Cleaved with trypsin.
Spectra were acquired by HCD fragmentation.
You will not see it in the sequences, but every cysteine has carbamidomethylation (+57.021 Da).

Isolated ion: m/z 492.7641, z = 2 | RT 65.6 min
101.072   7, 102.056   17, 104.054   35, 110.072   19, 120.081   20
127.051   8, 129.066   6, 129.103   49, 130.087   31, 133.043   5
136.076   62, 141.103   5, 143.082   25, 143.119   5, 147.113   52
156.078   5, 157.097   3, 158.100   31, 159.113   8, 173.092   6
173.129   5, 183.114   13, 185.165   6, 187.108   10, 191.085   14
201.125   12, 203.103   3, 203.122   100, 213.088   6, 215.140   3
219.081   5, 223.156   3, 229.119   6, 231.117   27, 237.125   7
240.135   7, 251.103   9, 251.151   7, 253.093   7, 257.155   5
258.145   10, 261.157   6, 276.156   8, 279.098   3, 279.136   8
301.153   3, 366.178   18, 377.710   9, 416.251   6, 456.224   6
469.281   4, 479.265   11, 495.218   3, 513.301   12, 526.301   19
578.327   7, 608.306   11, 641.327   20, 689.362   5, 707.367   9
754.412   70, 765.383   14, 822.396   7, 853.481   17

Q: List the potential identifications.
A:
  MVIN[+0.9840]HLEK - 99%

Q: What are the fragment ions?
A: 203.122: a2 | 754.412: y6 | 147.113: y1 | 129.103: y1-H2O | 104.054: imm(M) | 130.087: y1-NH3 | 231.117: b2 | 641.327: y5 | 110.072: imm(H) | 526.301: y4 | 366.178: internal-IN[+0.9840]H | 853.481: y7 | 102.056: imm(E) | 201.125: internal-IN[+0.9840]-CO | 479.265: internal-IN[+0.9840]HL | 258.145: y2-H2O | 377.710: y6++ | 276.156: y2 | 251.151: internal-HL | 253.093: internal-N[+0.9840]H | 229.119: internal-IN[+0.9840] | 223.156: internal-HL-CO | 495.218: internal-N[+0.9840]HLE

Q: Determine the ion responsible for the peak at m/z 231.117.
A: m/z 231.117, ion b2, the first 2 residues (MV), charge 1+.

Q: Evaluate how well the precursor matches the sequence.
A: Computed m/z 492.7628, giving +2.7 ppm error.

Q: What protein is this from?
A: T-complex protein 1 subunit theta (CCT8, P50990), residues 55 to 62.

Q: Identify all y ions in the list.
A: y1, y2, y4, y5, y6 and y7.